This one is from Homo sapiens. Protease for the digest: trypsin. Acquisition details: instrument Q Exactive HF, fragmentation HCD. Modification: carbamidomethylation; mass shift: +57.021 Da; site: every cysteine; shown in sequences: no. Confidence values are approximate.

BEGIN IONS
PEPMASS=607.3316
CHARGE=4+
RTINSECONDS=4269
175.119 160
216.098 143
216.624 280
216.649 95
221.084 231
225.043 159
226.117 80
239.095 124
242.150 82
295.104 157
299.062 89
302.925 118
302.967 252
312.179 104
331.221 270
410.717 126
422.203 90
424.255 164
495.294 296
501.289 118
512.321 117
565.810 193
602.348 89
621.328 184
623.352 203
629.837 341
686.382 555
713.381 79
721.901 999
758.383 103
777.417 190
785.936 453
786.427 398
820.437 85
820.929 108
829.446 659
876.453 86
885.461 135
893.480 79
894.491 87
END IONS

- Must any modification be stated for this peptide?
  Modifications to report: none.

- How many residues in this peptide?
  21 residues long.

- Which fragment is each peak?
  y1: 175.119
y2: 331.221
y8^2+: 501.289
y9^2+: 565.810
y10^2+: 629.837
y11^2+: 686.382
y12^2+: 721.901
y13^2+: 785.936
y14^2+: 829.446
y15^2+: 893.480
b13^2+: 713.381
y6-NH3: 758.383
y10-NH3^2+: 621.328
y13-NH3^2+: 777.417
y14-H2O^2+: 820.437
y14-NH3^2+: 820.929
b4-H2O: 424.255
b5-H2O: 495.294
b6-H2O: 623.352
b6-H2O^2+: 312.179
int QS: 216.098
int LQ: 242.150

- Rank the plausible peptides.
  1) EAKLAQQSQALQELISELDRR - 0.99

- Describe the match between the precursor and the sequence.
  The calculated value is m/z 607.3304, and the resulting error is +2.0 ppm.

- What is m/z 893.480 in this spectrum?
  The ion y15^2+ gives the peak at m/z 893.480; it corresponds to the last 15 residues (QSQALQELISELDRR), charge 2+.

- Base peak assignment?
  m/z 721.901 is y12^2+: the last 12 residues (ALQELISELDRR), charge 2+.